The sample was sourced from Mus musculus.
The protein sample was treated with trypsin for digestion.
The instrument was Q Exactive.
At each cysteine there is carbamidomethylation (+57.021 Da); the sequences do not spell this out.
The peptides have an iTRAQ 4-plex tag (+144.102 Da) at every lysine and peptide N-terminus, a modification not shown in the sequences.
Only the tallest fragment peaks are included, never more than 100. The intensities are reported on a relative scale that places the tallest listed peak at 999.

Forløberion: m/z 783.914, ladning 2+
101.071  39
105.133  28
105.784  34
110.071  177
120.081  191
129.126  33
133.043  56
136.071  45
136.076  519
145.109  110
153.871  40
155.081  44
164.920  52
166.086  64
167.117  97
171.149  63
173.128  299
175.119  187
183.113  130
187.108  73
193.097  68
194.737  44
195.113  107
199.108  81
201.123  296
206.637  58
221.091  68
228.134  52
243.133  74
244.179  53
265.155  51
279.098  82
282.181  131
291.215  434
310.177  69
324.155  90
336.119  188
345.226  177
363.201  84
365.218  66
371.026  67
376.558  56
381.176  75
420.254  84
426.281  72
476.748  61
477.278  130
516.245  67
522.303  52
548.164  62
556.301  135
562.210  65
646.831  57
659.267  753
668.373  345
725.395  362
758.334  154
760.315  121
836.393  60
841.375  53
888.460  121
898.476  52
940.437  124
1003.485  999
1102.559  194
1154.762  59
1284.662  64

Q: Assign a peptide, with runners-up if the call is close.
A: VTPPEGYDVVTVF
Estimated confidence: 0.99
Alternative assignments: none close

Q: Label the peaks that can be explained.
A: 120.081 -> Imm-F, 136.076 -> Imm-Y, 145.109 -> tag ion, 166.086 -> y1, 244.179 -> b1, 265.155 -> y2, 324.155 -> PPE internal, 336.119 -> GYD internal, 345.226 -> b2, 381.176 -> PPEG internal, 659.267 -> PPEGYD internal, 668.373 -> b5, 725.395 -> b6, 888.460 -> b7, 1003.485 -> b8, 1102.559 -> b9, 1284.662 -> b11-H2O

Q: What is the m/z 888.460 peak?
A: The peak at m/z 888.460 is b7: the first 7 residues (VTPPEGY), charge 1+.